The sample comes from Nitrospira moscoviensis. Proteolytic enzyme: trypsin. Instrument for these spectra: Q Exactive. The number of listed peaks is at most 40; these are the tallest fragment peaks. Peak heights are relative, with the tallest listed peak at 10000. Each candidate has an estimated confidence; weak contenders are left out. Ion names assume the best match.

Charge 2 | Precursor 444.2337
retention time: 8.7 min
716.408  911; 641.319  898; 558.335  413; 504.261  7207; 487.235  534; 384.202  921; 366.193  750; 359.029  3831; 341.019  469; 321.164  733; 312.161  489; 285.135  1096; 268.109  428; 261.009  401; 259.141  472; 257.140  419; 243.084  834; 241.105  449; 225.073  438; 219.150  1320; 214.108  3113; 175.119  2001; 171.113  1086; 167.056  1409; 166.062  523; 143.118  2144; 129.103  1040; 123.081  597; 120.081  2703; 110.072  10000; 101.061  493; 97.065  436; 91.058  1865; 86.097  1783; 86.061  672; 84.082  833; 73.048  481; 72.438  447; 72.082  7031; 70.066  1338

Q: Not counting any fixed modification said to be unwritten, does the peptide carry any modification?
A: No modifications to list.

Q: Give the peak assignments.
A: [(175.119, "y1"), (504.261, "y4"), (641.319, "y5"), (321.164, "y5++"), (384.202, "b3"), (259.141, "y2-NH3"), (487.235, "y4-NH3"), (312.161, "y5-H2O++"), (366.193, "b3-H2O"), (219.150, "a2"), (257.140, "FH-CO internal"), (285.135, "FH internal"), (70.066, "Imm-P"), (72.082, "Imm-V"), (110.072, "Imm-H"), (120.081, "Imm-F")]

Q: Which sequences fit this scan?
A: VFHPMTR
Reliability: very likely, 90%

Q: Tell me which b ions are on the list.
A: b3.

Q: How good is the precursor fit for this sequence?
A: Theoretical m/z = 444.2314, thus error = +5.1 ppm.